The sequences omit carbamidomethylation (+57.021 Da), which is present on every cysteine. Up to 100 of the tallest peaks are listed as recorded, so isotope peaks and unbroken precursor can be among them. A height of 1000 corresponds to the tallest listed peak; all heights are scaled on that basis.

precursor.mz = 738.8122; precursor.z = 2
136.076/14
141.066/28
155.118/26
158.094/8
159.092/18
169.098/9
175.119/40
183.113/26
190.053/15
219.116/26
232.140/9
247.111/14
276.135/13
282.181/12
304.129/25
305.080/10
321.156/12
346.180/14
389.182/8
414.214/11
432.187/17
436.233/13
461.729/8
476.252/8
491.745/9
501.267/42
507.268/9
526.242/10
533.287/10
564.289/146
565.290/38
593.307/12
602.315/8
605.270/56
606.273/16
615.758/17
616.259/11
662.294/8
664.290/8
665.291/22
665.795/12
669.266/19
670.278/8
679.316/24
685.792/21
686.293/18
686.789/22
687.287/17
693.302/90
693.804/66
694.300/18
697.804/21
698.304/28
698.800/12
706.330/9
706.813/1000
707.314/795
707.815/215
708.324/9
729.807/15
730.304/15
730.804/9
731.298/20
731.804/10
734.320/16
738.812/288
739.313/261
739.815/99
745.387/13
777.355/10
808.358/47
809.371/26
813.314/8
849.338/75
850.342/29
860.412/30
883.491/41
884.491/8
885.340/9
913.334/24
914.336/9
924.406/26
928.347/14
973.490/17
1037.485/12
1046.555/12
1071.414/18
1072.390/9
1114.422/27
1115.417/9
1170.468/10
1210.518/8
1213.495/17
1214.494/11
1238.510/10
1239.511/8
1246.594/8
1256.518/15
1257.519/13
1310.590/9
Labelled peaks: y1 at 175.119; y2 at 232.140; y4 at 507.268; y5 at 564.289; y6 at 679.316; y7 at 808.358; y10²⁺ at 615.758; y11²⁺ at 665.291; b2 at 247.111; b3 at 346.180; b5 at 669.266; b7 at 913.334; y1-NH3 at 158.094; y6-NH3 at 662.294; y8-NH3 at 928.347; y9-NH3 at 1114.422; y10-NH3 at 1213.495; b2-CH4SO at 183.113; b3-CH4SO at 282.181; b5-CH4SO at 605.270; b7-CH4SO at 849.338; b11-CH4SO at 1238.510; a2 at 219.116; a7 at 885.340; prec-CH4SO²⁺ at 706.813; prec-H2O²⁺ at 729.807; prec²⁺ at 738.812; imm W at 159.092; y5 isotope at 565.290; b5-CH4SO isotope at 606.273; y10²⁺ isotope at 616.259; y11²⁺ isotope at 665.795; prec-CH4SO²⁺ isotope at 707.314; prec-CH4SO²⁺ 2nd isotope at 707.815; prec-H2O²⁺ isotope at 730.304; prec-H2O²⁺ 2nd isotope at 730.804; prec²⁺ isotope at 739.313; prec²⁺ 2nd isotope at 739.815; b7-CH4SO isotope at 850.342; b7 isotope at 914.336; y9-NH3 isotope at 1115.417; y10-NH3 isotope at 1214.494; b11-CH4SO isotope at 1239.511
First choice: M(ox)VVWDEDGFQGR + a sodium ion in place of a proton (+21.982 Da) (site open) (0.90)
Measured neutral mass: 1475.610 Da

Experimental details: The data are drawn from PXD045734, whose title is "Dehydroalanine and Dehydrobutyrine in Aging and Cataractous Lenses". The material is from Homo sapiens. The sample: material: lens fiber cells; extract: urea-insoluble fraction. Protein digestion was performed with trypsin. The spectra come from Q Exactive, and fragmentation was by HCD.